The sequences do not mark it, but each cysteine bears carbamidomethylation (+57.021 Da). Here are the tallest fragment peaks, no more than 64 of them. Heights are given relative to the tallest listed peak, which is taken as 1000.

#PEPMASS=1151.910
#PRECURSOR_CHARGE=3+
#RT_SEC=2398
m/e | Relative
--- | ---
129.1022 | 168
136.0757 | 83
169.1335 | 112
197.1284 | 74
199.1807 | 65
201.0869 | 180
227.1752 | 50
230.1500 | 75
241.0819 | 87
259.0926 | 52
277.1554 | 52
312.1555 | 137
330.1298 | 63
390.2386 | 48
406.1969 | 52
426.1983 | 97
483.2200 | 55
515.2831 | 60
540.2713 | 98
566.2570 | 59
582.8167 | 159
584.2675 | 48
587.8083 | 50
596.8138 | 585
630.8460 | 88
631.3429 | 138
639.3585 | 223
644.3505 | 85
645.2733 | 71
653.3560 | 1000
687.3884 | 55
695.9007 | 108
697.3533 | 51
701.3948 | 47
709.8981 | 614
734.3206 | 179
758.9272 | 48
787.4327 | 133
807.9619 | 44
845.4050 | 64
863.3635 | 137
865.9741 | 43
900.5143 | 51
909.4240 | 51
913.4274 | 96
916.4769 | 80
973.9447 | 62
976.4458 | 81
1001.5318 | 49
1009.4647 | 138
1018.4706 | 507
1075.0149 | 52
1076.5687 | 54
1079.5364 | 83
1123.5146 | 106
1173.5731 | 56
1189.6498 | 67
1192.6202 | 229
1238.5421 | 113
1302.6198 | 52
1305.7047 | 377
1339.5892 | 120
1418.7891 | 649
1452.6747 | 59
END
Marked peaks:
  734.3206 y6
  863.3635 y7 +E
  976.4458 y8 +L
  1123.5146 y9 +F
  1238.5421 y10 +D
  1339.5892 y11 +T
  1452.6747 y12 +L
  1018.4706 y18 2+
  1075.0149 y19 2+ +I
  230.1500 b2 +TK
  631.3429 b6
  787.4327 b8 +GV
  916.4769 b9 +E
  1079.5364 b10 +Y
  540.2713 b10 2+
  1192.6202 b11 +L
  596.8138 b11 2+
  1305.7047 b12 +L
  653.3560 b12 2+
  1418.7891 b13 +I
  709.8981 b13 2+
  807.9619 b15 2+ +PV
  1001.5318 b19 2+
  201.0869 y2-H2O
  330.1298 y3-H2O
  1009.4647 y18-H2O 2+
  587.8083 b11-H2O 2+
  644.3505 b12-H2O 2+
  169.1335 int(PV-CO)
  197.1284 int(PV)
  199.1807 int(LL-CO)
  227.1752 int(LL)
  241.0819 int(EE-H2O)
  259.0926 int(EE)
  277.1554 int(YL)
  312.1555 int(PVD)
  390.2386 int(YLL)
  406.1969 int(EYL)
  426.1983 int(PVDN)
  483.2200 int(PVDNG)
  584.2675 int(PVDNGT)
  136.0757 immonium Y
Call: TKKGTDGVEYLLIPVDNGTLTDFLEKEEEEA (prob. 0.99)
Matched intensity: 80%
Protein match: Origin recognition complex subunit 2 (ORC2, Q13416)
Neutral mass: 3452.708 Da

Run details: The sample originates from Homo sapiens. Sample details: clinical group: histologically normal; time: fetal; material: ovary; extract: basic reversed-phase peptide fractionation; method: basic reversed-phase fractionation, LTQ Orbitrap Velos; fraction: 22. MS2 fragmentation method: HCD.